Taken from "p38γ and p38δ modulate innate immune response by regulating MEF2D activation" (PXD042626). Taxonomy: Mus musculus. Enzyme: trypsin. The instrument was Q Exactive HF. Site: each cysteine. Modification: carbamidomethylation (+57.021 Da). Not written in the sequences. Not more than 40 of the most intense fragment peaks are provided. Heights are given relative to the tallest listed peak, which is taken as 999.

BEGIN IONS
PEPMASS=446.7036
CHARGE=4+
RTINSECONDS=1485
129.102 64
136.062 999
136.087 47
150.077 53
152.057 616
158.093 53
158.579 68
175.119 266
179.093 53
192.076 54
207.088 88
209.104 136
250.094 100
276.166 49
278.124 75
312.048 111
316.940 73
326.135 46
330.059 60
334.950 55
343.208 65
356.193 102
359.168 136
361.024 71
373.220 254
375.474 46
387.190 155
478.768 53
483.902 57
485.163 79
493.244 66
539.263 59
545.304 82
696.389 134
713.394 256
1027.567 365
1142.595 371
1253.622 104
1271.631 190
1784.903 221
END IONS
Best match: AHS[+79.9663]HEDASRPAATPTR
Match probability: 99%
Modified residues: phosphorylation on S3
Monoisotopic mass: 1782.7799 Da
Precursor mass error: +3.0 ppm
Explained intensity: 40%
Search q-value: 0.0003
Taxon: Mus musculus
Precursor neutral mass: 1782.785 Da
Labelled peaks: 158.093 y1-NH3, 175.119 y1, 209.104 b2, 276.166 y2, 278.124 b3-H3PO4, 356.193 y3-NH3, 373.220 y3, 478.768 y9++, 545.304 y5, 713.394 y7, 1027.567 y10, 1142.595 y11, 1253.622 y12-H2O, 1271.631 y12